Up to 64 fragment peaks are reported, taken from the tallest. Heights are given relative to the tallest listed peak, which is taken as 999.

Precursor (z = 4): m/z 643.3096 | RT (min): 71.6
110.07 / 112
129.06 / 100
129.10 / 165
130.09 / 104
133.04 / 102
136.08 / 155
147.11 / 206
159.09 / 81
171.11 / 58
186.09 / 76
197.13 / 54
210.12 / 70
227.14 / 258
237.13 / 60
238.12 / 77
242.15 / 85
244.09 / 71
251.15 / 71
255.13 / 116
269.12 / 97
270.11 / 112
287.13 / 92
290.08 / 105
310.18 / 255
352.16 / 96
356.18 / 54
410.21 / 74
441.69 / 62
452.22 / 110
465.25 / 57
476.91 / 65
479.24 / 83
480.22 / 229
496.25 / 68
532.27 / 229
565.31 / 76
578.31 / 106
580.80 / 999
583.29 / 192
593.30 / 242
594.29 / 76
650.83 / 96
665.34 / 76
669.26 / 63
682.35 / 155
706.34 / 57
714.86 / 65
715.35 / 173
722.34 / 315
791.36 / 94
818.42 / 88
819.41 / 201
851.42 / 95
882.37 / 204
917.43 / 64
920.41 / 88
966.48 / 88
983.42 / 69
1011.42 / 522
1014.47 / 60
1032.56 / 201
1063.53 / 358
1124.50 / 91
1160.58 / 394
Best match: GADVHLEC[Carbamidomethyl]ELQGTPPFHVSWYK [firm, 99%]
PTMs: carbamidomethylation on C8
Calculated mass: 2569.2060 Da
Mass error: +1.3 ppm
From protein: Titin (TTN, Q8WZ42)
Organism: Homo sapiens
Stretches of unproven order: G1-A2, V4-H5, Q11-T13
Fragment annotation: imm. H (110.07), b2 (129.06), y1-H2O (129.10), y1-NH3 (130.09), imm. C(cam) (133.04), imm. Y (136.08), y1 (147.11), imm. W (159.09), internal QG (186.09), internal VH (237.13), internal LQ (242.15), b3 (244.09), internal HL (251.15), internal QGT-H2O (269.12), internal QGT (287.13), internal EC[Carbamidomethyl] (290.08), y2 (310.18), internal DVH (352.16), y6^2 (410.21), b8^2 (441.69), a5 (452.22), internal DVHL (465.25), internal PPFH (479.24), b5 (480.22), y3 (496.25), y8^2 (532.27), a6 (565.31), internal PPFHV (578.31), y9^2 (580.80), y4 (583.29), b6 (593.30), y11-H2O^2 (650.83), internal PPFHVS (665.34), y5 (682.35), y12-H2O^2 (714.86), y12-NH3^2 (715.35), b7 (722.34), y6 (819.41), b8 (882.37), y7 (966.48), a9 (983.42), b9 (1011.42), y8 (1063.53), b10 (1124.50), y9 (1160.58)

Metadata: Taxon: Homo sapiens. Recorded for this sample: clinical group: histologically normal; time: adult; material: heart; extract: SDS-PAGE gel protein fractionation; method: gel fractionation, LTQ Orbitrap Elite; fraction: 04. Enzymatic digestion was performed using trypsin. Spectra were acquired by HCD fragmentation.